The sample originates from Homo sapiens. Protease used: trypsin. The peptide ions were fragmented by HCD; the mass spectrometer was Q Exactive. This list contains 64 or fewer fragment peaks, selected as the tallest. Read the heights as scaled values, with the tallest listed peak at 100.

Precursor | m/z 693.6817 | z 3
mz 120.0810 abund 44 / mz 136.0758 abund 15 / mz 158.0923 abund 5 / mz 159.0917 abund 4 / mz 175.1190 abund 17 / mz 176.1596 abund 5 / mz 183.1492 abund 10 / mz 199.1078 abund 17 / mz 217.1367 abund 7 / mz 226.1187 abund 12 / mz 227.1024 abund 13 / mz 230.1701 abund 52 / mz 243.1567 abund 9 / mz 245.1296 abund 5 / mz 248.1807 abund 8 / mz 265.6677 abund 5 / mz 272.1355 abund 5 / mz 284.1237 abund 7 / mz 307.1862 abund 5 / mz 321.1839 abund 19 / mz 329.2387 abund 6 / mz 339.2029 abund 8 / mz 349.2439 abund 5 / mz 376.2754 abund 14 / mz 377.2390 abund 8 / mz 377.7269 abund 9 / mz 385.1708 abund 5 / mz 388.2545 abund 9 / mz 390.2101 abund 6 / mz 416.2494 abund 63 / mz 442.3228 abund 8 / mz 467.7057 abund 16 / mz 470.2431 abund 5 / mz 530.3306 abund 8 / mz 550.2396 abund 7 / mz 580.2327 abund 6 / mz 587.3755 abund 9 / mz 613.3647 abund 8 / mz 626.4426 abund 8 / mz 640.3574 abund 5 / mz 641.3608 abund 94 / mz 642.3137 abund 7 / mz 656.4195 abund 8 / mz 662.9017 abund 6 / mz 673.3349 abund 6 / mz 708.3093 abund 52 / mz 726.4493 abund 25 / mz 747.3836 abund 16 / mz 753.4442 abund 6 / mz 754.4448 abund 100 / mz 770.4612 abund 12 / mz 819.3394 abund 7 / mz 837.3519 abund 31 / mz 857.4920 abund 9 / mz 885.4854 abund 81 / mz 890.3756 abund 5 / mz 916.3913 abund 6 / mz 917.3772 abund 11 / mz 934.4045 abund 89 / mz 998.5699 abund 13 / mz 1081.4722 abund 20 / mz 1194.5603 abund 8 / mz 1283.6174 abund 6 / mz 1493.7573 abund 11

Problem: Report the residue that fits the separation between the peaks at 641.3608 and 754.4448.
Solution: The gap equals 113.0840 and corresponds to leucine or isoleucine (L/I), which has a residue mass of 113.0841.

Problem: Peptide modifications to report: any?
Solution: The answer is yes: a TMT 6/10/11-plex tag on the N-terminus and carbamidomethylation on C12.

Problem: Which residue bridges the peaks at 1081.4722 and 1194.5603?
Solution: Gap: 113.0881 | Match: leucine or isoleucine (L/I) | Residue mass: 113.0841

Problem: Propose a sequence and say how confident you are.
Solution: [TMT6plex]-WPQIMIFPEGTC[Carbamidomethyl]TNR (near certain, 99%)

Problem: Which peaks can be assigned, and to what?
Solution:
m/z 175.1190: y1 +R
m/z 390.2101: y3 +TN
m/z 550.2396: y4 +C[Carbamidomethyl]
m/z 708.3093: y6 +GT
m/z 837.3519: y7 +E
m/z 934.4045: y8 +P
m/z 467.7057: y8^2
m/z 1081.4722: y9 +F
m/z 1194.5603: y10 +I
m/z 416.2494: b1 +[TMT6plex]-W
m/z 641.3608: b3 +PQ
m/z 754.4448: b4 +I
m/z 885.4854: b5 +M
m/z 998.5699: b6 +I
m/z 158.0923: y1-NH3
m/z 272.1355: y2-NH3
m/z 819.3394: y7-H2O
m/z 916.3913: y8-H2O
m/z 917.3772: y8-NH3
m/z 388.2545: a1
m/z 613.3647: a3
m/z 726.4493: a4
m/z 857.4920: a5
m/z 199.1078: internal-PE-CO
m/z 217.1367: internal-IM-CO
m/z 226.1187: internal-PQ
m/z 227.1024: internal-PE
m/z 245.1296: internal-IM
m/z 284.1237: internal-PEG
m/z 339.2029: internal-PQI
m/z 385.1708: internal-PEGT
m/z 470.2431: internal-PQIM
m/z 120.0810: imm. F
m/z 159.0917: imm. W
m/z 230.1701: whole tag